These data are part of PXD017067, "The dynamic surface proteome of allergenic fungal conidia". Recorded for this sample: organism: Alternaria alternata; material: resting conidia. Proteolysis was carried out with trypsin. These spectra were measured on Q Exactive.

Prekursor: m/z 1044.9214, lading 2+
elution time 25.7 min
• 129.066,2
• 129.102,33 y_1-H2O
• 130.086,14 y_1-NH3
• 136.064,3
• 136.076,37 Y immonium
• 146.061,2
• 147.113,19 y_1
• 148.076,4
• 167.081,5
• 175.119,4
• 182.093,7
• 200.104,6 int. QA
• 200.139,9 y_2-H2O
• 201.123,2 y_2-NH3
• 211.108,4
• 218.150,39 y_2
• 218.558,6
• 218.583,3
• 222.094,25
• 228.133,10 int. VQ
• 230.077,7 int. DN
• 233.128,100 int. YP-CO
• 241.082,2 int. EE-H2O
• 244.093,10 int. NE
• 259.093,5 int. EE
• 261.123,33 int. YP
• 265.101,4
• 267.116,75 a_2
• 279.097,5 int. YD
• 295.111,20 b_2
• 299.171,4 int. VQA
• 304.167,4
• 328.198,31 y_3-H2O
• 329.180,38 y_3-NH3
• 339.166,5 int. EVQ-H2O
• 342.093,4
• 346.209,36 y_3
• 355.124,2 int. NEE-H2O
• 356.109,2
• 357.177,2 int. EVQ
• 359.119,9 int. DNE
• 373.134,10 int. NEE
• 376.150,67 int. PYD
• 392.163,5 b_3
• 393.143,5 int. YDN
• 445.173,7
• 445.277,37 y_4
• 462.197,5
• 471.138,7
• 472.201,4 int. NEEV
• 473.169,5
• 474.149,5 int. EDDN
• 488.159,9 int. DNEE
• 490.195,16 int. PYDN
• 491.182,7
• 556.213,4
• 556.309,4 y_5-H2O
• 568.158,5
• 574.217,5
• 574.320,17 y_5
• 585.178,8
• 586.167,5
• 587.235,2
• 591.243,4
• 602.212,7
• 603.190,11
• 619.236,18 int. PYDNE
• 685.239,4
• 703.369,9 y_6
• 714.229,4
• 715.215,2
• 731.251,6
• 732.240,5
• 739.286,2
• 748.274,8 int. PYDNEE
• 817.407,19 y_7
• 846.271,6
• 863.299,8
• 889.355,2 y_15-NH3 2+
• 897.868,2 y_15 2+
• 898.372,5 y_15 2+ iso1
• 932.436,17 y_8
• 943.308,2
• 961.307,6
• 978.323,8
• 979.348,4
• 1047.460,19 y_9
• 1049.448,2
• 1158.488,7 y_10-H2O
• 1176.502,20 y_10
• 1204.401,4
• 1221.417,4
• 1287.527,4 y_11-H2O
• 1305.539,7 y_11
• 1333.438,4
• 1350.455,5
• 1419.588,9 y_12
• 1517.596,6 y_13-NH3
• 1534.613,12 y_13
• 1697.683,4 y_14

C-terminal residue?
K, that is, lysine.

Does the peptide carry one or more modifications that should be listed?
No modification to report.

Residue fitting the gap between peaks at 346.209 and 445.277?
A gap of 99.068 fits valine (V), residue mass 99.068.

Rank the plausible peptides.
MYPYDNEEDDNEEVQAK, probability 0.99

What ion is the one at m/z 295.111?
m/z 295.111 is labelled b_2, which refers to the first 2 residues (MY), charge 1+.

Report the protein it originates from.
Cell division/GTP binding protein (AA0117_g12011, A0A177D564, Alternaria alternata), residues 212 to 228.